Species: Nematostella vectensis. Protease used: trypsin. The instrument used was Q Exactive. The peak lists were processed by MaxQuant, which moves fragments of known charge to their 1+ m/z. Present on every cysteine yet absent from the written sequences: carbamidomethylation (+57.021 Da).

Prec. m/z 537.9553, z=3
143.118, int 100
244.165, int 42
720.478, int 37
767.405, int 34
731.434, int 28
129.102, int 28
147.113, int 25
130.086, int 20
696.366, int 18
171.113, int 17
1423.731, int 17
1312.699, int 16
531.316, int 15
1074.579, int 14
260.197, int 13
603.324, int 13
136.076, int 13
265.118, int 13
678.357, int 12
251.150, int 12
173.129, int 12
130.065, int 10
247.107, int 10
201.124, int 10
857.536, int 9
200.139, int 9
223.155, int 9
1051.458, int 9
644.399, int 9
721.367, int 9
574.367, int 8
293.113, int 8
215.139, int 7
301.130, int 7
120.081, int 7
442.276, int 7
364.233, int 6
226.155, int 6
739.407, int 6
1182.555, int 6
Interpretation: GIEYEYHPIHLLK, 99%
Modifications: none
Chemical formula: C77H114N18O20
Monoisotopic mass: 1610.8457 Da
Precursor mass error: -1.0 ppm
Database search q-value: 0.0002
Protein: Uncharacterized protein (NEMVEDRAFT_v1g186779, A7S7Y8)
Location: 26-38
Organism: Nematostella vectensis
Order not shown by the fragments: G1-I2, Y4-Y6, P8-L11
Identified fragments: 129.102 (y1-H2O+), 130.086 (y1-NH3+), 136.076 (imm(Y)), 143.118 (a2+), 147.113 (y1+), 171.113 (b2+), 223.155 (IH-CO internal), 251.150 (IH internal), 260.197 (y2+), 265.118 (EY-CO internal), 293.113 (EY internal), 301.130 (YH internal), 364.233 (IHL internal), 574.367 (PIHLL internal), 720.478 (y6+), 857.536 (y7+), 1312.699 (y10+), 1423.731 (y11-H2O+)